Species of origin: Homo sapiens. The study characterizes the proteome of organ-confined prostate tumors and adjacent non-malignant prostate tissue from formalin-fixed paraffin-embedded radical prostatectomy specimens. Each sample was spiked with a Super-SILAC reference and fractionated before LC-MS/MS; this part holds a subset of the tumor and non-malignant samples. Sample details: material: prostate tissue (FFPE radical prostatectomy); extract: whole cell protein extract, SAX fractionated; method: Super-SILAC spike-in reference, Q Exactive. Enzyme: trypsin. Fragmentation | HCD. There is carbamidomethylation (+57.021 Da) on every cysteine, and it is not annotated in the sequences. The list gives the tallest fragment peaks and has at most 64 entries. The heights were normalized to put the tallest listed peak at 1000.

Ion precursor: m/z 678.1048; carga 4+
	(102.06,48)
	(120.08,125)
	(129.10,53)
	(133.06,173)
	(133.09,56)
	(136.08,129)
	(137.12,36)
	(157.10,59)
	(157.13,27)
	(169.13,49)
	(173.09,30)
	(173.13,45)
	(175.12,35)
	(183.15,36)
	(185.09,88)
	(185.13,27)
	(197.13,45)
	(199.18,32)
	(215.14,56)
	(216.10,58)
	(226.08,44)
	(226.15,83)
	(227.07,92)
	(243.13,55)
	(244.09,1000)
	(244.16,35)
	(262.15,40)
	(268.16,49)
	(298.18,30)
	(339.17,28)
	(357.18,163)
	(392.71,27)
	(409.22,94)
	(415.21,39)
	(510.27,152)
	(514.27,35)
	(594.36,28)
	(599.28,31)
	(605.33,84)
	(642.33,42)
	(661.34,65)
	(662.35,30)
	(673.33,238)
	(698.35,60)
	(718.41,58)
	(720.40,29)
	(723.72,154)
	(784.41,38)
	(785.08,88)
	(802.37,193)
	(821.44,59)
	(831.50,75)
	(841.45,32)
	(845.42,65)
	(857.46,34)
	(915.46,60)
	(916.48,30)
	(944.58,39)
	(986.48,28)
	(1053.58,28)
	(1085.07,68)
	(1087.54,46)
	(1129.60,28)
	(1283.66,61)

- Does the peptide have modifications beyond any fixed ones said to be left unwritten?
  Yes. To be listed: oxidation on M9.

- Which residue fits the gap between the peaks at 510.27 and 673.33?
  The peaks are 163.06 apart, matching tyrosine (Y) with residue mass 163.06.

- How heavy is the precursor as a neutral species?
  Taking the proton mass 1.00728 off the m/z and then multiplying by 4 gives 2708.390 Da.

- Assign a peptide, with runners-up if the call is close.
    DQIPSPGLM(ox)VFPKPVTALEYTFSR (99%)

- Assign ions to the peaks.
  b2 at 244.09, y5 at 673.33, y6 at 802.37, b3 at 357.18, y19 3+ at 723.72, y4 at 510.27, imm. Y at 136.08, imm. F at 120.08, y3 at 409.22, b2-NH3 at 227.07, int PS at 185.09, y21 3+ at 785.08, int PK at 226.15, y19 2+ at 1085.07, int PGLM(ox)VF at 661.34, y11 at 1283.66, y7 at 915.46, int PS-CO at 157.10, a2 at 216.10, int LE-CO at 215.14, int LE at 243.13, int PV-CO at 169.13, int PGL at 268.16, imm. E at 102.06, y9 at 1087.54, int PV at 197.13, b2-H2O at 226.08, y11 2+ at 642.33, y2 at 262.15, int PGLM(ox)V at 514.27, y1 at 175.12, int PSPGLM(ox) at 599.28, int IPS at 298.18, int TA at 173.09, int PKPVTA at 594.36, b3-H2O at 339.17, int AL-CO at 157.13, int AL at 185.13

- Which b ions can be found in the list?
  b2 and b3.

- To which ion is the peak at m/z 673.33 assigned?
  You are looking at y5 at m/z 673.33, which corresponds to the last 5 residues (YTFSR), charge 1+.

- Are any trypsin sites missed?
  The peptide contains none.

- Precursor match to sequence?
  The calculated m/z is 678.1044, so the error is +0.6 ppm.